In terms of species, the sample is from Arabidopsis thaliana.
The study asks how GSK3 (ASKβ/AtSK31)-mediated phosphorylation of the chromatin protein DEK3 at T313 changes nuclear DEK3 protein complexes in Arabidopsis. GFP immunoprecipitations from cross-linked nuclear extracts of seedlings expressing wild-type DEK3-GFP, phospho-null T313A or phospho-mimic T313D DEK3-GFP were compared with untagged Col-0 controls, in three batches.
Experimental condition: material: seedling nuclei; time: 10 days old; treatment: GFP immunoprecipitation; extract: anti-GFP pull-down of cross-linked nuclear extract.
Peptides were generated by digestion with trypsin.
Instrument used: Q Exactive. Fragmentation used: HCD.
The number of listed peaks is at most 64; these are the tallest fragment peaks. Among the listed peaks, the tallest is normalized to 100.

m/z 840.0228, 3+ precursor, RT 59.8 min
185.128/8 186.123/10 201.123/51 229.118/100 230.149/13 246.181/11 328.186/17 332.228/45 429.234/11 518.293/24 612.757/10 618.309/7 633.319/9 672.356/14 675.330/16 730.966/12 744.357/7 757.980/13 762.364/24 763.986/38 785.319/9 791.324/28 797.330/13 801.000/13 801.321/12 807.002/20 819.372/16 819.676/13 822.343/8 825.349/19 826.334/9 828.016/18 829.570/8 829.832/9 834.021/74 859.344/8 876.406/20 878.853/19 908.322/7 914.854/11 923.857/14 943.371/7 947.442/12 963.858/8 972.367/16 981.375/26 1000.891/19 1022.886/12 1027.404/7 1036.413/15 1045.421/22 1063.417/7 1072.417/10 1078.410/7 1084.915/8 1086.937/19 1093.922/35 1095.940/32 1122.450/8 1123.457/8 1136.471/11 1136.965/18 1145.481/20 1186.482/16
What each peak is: {"332.228": "y3 +GKK", "518.293": "y5 +AD", "633.319": "y6 +D", "762.364": "y7 +E", "859.344": "y16(2+)", "923.857": "y17(2+) +E", "981.375": "y18(2+) +D", "1045.421": "y19(2+) +K", "1095.940": "y20(2+) +T", "730.966": "y20(3+)", "1145.481": "y21(2+) +V", "763.986": "y21(3+)", "807.002": "y22(3+) +E", "229.118": "b2 +VE", "328.186": "b3 +V", "429.234": "b4 +T", "672.356": "b6 +KD", "612.757": "b11(2+)", "878.853": "b16(2+)", "943.371": "b17(2+) +E", "1000.891": "b18(2+) +D", "1036.413": "b19(2+) +A", "1093.922": "b20(2+) +D", "1122.450": "b21(2+) +G", "1186.482": "b22(2+) +K", "744.357": "y7-H2O", "914.854": "y17-H2O(2+)", "972.367": "y18-H2O(2+)", "1086.937": "y20-H2O(2+)", "1136.471": "y21-H2O(2+)", "1136.965": "y21-NH3(2+)", "1027.404": "b19-H2O(2+)", "1084.915": "b20-H2O(2+)", "201.123": "a2", "834.021": "prec-H2O(3+)", "186.123": "internal GK", "230.149": "internal TK"}
Proposed peptide: VEVTKDEGQAEATNMDEDADGKK, carrying a calcium ion in place of two protons (+37.947 Da) at an undetermined site [highly likely]